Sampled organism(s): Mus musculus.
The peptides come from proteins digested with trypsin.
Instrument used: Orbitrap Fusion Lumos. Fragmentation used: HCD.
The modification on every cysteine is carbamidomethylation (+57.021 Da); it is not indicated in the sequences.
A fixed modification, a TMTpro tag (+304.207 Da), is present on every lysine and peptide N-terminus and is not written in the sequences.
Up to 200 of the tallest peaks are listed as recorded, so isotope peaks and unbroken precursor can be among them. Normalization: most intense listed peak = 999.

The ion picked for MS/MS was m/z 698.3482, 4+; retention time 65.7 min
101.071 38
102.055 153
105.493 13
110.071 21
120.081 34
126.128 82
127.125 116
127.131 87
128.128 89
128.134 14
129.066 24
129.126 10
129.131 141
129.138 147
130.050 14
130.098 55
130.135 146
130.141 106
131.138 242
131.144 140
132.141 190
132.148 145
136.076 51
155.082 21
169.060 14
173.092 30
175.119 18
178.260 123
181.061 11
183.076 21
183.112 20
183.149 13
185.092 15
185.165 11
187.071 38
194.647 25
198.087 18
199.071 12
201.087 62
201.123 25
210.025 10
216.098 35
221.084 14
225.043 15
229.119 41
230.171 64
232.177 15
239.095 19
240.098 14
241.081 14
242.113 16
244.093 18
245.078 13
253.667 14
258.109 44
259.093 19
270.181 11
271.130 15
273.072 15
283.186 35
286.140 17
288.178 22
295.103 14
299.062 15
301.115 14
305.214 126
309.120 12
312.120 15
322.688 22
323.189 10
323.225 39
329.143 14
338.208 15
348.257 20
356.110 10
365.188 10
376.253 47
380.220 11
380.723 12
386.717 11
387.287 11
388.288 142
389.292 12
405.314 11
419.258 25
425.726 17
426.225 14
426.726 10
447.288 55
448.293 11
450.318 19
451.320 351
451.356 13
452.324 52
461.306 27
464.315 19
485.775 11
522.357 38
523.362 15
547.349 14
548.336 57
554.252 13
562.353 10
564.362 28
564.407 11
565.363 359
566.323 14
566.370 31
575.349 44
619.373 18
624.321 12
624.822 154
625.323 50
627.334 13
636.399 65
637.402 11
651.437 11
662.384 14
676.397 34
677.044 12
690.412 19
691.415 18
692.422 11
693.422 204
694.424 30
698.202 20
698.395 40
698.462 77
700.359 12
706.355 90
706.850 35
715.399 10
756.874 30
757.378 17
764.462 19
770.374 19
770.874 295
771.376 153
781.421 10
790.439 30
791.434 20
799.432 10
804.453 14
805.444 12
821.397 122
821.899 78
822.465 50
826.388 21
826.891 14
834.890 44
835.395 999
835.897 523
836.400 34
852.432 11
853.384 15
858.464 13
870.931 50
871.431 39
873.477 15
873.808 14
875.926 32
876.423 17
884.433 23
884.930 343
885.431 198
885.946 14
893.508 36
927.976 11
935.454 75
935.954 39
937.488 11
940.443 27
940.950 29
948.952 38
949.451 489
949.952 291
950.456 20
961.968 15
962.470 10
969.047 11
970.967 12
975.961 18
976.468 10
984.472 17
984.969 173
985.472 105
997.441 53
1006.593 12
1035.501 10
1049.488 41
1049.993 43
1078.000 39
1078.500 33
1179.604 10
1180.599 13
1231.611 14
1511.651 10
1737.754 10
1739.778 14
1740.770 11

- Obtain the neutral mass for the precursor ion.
  First m/z − 1.00728, then × 4: 2789.364 Da.

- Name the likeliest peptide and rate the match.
  NFFTRYDYEEVEAEGANK
ID confidence: probable, 90%

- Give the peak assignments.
  451.320 = y_1, 565.363 = y_2, 283.186 = y_2(2+), 636.399 = y_3, 693.422 = y_4, 822.465 = y_5, 893.508 = y_6, 419.258 = b_1, 566.323 = b_2, 485.775 = b_5(2+), 624.822 = b_7(2+), 706.355 = b_8(2+), 770.874 = b_9(2+), 835.395 = b_10(2+), 884.930 = b_11(2+), 949.451 = b_12(2+), 984.969 = b_13(2+), 1049.488 = b_14(2+), 1078.000 = b_15(2+), 548.336 = y_2-NH3, 619.373 = y_3-NH3, 676.397 = y_4-NH3, 804.453 = y_5-H2O, 805.444 = y_5-NH3, 1231.611 = b_7-NH3, 826.388 = b_10-H2O(2+), 875.926 = b_11-H2O(2+), 940.443 = b_12-H2O(2+), 975.961 = b_13-H2O(2+), 101.071 = int GA-CO, 129.066 = int GA, 169.060 = int EG-H2O, 173.092 = int EA-CO, 183.076 = int EA-H2O, 187.071 = int EG, 201.087 = int EA, 201.123 = int EV-CO, 229.119 = int EV, 240.098 = int AEG-H2O, 241.081 = int EE-H2O, 258.109 = int AEG, 259.093 = int EE, 329.143 = int AEGA, 102.055 = imm E, 120.081 = imm F, 136.076 = imm Y, 305.214 = cleaved tag, 126.128 = tag reporter, 127.125 = tag reporter, 127.131 = tag reporter, 128.128 = tag reporter, 128.134 = tag reporter, 129.126 = tag reporter, 129.131 = tag reporter, 129.138 = tag reporter, 130.135 = tag reporter, 130.141 = tag reporter, 131.138 = tag reporter, 131.144 = tag reporter, 132.141 = tag reporter, 132.148 = tag reporter, 452.324 = y_1+i, 566.370 = y_2+i, 625.323 = b_7(2+)+i, 637.402 = y_3+i, 694.424 = y_4+i, 771.376 = b_9(2+)+i, 826.891 = b_10-H2O(2+)+i, 835.897 = b_10(2+)+i, 836.400 = b_10(2+)+2i, 876.423 = b_11-H2O(2+)+i, 885.431 = b_11(2+)+i, 940.950 = b_12-H2O(2+)+i, 949.952 = b_12(2+)+i, 950.456 = b_12(2+)+2i, 976.468 = b_13-H2O(2+)+i, 985.472 = b_13(2+)+i, 1049.993 = b_14(2+)+i, 1078.500 = b_15(2+)+i

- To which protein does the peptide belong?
  Phosphoglucomutase-1 (Pgm1, Q9D0F9), residues 423 to 440.